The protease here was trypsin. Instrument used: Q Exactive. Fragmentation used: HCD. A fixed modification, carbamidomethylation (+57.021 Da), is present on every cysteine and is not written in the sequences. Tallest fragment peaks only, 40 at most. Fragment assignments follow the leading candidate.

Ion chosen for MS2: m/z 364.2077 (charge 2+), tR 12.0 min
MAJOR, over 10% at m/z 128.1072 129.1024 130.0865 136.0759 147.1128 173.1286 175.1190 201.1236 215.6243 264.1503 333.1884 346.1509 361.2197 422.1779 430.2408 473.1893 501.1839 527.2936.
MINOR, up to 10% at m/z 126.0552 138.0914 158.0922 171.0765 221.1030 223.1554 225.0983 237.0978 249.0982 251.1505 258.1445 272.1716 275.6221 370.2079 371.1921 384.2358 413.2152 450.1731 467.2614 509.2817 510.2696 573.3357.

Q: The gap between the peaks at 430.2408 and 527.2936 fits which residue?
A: Gap: 97.0528 | Match: proline (P) | Residue mass: 97.0528

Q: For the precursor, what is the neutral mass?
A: 726.401 Da [(m/z − 1.00728) × 2].

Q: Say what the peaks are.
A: y1 +R (175.1190), y3 +AS (333.1884), y4 +P (430.2408), y4++ (215.6243), y5 +P (527.2936), y5++ (264.1503), b2 +VT (201.1236), y1-NH3 (158.0922), y4-NH3 (413.2152), y5-H2O (509.2817), y5-NH3 (510.2696), a2 (173.1286)

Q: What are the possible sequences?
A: VTPPASR 0.90

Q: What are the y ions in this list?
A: y1, y3, y4 and y5.

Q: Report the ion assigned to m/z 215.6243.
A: m/z 215.6243 represents y4++, namely the last 4 residues (PASR), charge 2+.